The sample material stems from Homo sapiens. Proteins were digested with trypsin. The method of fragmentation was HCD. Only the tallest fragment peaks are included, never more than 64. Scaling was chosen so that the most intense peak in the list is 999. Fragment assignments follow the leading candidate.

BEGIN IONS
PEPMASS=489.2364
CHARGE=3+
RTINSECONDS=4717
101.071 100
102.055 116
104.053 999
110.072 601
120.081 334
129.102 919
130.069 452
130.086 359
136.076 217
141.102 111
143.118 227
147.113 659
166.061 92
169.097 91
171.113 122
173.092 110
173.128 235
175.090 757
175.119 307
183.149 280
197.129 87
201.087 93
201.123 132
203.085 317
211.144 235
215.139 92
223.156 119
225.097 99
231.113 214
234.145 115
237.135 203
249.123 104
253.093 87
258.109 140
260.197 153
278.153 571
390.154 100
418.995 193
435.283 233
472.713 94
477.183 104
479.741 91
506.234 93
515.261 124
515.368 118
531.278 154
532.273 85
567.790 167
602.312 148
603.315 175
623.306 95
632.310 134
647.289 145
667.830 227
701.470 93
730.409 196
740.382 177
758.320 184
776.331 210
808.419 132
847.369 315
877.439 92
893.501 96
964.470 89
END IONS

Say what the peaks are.
147.113 is y(1) | 278.153 is y(2) | 603.315 is y(5) | 740.382 is y(6) | 877.439 is y(7) | 964.470 is y(8) | 567.790 is y(10)^2+ | 632.310 is y(11)^2+ | 667.830 is y(12)^2+ | 203.085 is b(2) | 129.102 is y(1)-H2O | 130.086 is y(1)-NH3 | 623.306 is y(11)-H2O^2+ | 175.090 is a(2) | 258.109 is int. AEG | 390.154 is int. HHD | 477.183 is int. SHHD | 102.055 is imm. E | 104.053 is imm. M | 110.072 is imm. H

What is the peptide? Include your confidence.
MAEGLSHHDPIMK
Match probability: 99%